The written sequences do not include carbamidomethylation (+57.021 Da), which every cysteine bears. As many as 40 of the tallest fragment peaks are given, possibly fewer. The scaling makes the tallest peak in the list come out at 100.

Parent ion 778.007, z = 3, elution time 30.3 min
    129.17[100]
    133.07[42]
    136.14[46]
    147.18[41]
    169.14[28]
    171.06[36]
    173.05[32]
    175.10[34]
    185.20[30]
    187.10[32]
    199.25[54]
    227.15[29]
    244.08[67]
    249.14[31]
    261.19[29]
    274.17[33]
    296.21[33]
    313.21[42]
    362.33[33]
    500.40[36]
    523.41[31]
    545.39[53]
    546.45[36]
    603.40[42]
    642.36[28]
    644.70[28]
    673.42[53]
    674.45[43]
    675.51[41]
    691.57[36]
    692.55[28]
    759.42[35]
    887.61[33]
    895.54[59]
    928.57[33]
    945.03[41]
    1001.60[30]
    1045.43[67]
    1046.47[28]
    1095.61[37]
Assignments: 129.17 -> y1-H2O+; 1045.43 -> y18++; 244.08 -> b2+; 136.14 -> imm. Y; 147.18 -> y1+; 945.03 -> y16++; 362.33 -> y3+; 1001.60 -> y17++; 261.19 -> y2+; 227.15 -> b2-NH3+
Candidate peptides:
1) DQSIEDMADKNYM[+15.9949]NDIATNK: about even, 55%
2) DQSIEDM[+15.9949]ADKNYMNDIATNK: less likely, 35%
Observed mass: 2330.999 Da

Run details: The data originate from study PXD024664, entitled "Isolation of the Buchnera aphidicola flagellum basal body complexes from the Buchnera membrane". Taxonomy: Buchnera aphidicola str. APS (Acyrthosiphon pisum). The sample: strain: APS (symbiont of Acyrthosiphon pisum); material: Buchnera cells isolated from pea aphids; host: Acyrthosiphon pisum line LSR1, 4th instar. Proteins were proteolysed with trypsin. Instrument: Orbitrap Fusion. Fragment masses are of low resolution, good to about 0.5 m/z.